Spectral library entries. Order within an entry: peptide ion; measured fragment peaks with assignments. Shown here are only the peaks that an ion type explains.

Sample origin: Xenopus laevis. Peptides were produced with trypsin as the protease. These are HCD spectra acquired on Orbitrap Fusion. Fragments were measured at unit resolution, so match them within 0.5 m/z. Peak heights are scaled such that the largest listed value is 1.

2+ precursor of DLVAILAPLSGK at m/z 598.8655
<peaks>
    129.14|0.129 [y1-18]
    147.06|0.127 [y1]
    201.11|0.839 [a2]
    229.09|1.000 [b2]
    291.15|0.269 [y3]
    300.18|0.075 [a3]
    328.12|0.592 [b3]
    399.14|0.410 [b4]
    400.24|0.075 [b4 13C]
    483.23|0.123 [y5-18]
    501.22|0.824 [y5]
    502.20|0.255 [y5 13C]
    572.32|0.553 [y6]
    573.32|0.163 [y6 13C]
    685.34|0.579 [y7]
    686.42|0.255 [y7 13C]
    798.47|0.279 [y8]
    799.47|0.162 [y8 13C]
    869.49|0.452 [y9]
    968.62|0.133 [y10]
    969.52|0.083 [y10 13C]
</peaks>
Confidence: secure

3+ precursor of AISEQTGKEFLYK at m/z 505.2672
<peaks>
    129.05|0.262 [y1-18]
    136.09|0.237 [immonium Y]
    147.06|0.262 [y1]
    157.13|1.000 [a2]
    185.11|0.208 [b2]
    310.14|0.233 [y2]
    423.32|0.068 [y3]
    493.35|0.057 [y8(2+)]
    557.45|0.118 [y9(2+)]
    570.20|0.100 [y4]
    656.47|0.097 [y11-18(2+)]
    665.44|0.545 [y11(2+)]
    699.29|0.074 [y5]
    884.42|0.162 [y7]
    885.36|0.093 [y7 13C]
    985.47|0.187 [y8]
    986.47|0.105 [y8 13C]
    1096.54|0.057 [y9-17]
</peaks>
Confidence: secure

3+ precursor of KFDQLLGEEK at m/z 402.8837
<peaks>
    120.17|0.624 [immonium F]
    129.15|0.793 [y1-18]
    147.06|0.401 [y1]
    258.11|0.396 [b2-18 or y2-18]
    260.20|0.237 [b4(2+)]
    276.17|0.382 [y2 or b2]
    316.70|1.000 [b5(2+)]
    373.13|0.215 [b3-18 or b6(2+)]
    387.22|0.209 [y3-18]
    391.13|0.154 [b3]
    462.22|0.464 [y4]
    502.16|0.112 [b4-17]
    519.33|0.134 [b4]
    575.22|0.204 [y5]
    615.24|0.093 [b5-17]
    632.26|0.108 [b5]
</peaks>
Confidence: secure